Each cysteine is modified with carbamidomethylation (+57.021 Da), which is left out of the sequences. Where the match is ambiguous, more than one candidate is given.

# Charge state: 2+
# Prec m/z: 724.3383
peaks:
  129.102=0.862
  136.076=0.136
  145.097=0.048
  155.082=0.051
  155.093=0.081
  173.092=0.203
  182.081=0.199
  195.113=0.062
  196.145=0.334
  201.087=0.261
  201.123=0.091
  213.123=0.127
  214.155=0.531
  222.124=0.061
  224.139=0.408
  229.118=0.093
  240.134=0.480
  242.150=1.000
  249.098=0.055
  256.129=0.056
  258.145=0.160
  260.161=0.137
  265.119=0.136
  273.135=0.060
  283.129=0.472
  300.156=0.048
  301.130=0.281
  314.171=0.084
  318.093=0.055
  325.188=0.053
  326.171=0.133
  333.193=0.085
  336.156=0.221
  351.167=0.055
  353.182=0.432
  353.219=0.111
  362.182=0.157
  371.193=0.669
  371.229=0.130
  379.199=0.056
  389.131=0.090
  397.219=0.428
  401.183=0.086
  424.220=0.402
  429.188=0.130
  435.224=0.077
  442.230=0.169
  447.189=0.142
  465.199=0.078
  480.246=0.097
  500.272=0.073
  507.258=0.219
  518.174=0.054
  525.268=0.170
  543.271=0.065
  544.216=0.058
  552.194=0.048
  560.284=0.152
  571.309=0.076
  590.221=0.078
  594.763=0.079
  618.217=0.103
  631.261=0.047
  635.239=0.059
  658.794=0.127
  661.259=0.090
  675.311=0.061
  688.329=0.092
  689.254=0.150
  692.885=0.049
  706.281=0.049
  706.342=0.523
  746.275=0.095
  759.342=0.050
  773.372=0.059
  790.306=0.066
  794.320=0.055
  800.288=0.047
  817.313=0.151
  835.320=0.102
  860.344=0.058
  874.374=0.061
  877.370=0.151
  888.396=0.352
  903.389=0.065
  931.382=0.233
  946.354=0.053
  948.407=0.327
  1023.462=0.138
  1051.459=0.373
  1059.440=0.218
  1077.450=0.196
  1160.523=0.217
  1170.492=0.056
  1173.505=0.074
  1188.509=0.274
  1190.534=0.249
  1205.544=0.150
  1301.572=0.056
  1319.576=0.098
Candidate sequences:
#1 KELEASDDYHQL: 0.99
Modified residues: none | Calculated monoisotopic mass: 1446.6627 Da | Bonds covered: 10 of 11 | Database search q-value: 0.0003 | Protein: Cytochrome b-c1 complex subunit 1, mitochondrial (ucr-1, P98080) | Protein positions: 160-171 | Protein's organism: Caenorhabditis elegans | Residues whose order the peaks leave open: S6-D7
Peak identities:
260.16	y(2)
397.22	y(3)
560.28	y(4)
675.31	y(5)
877.37	y(7)
948.41	y(8)
1077.45	y(9)
1190.53	y(10)
1319.58	y(11)
258.15	b(2)
371.23	b(3)
500.27	b(4)
571.31	b(5)
773.37	b(7)
888.40	b(8)
1051.46	b(9)
1188.51	b(10)
594.76	b(10)++
658.79	b(11)++
242.15	y(2)-H2O
860.34	y(7)-NH3
931.38	y(8)-NH3
1059.44	y(9)-H2O
1173.51	y(10)-NH3
1301.57	y(11)-H2O
240.13	b(2)-H2O
353.22	b(3)-H2O
1023.46	a(9)
1160.52	a(10)
314.17	internal LEA
318.09	internal SDD
389.13	internal ASDD
429.19	internal YHQ
544.22	internal DYHQ
136.08	immonium Y

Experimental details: Source species: Caenorhabditis elegans. The digest was prepared with chymotrypsin.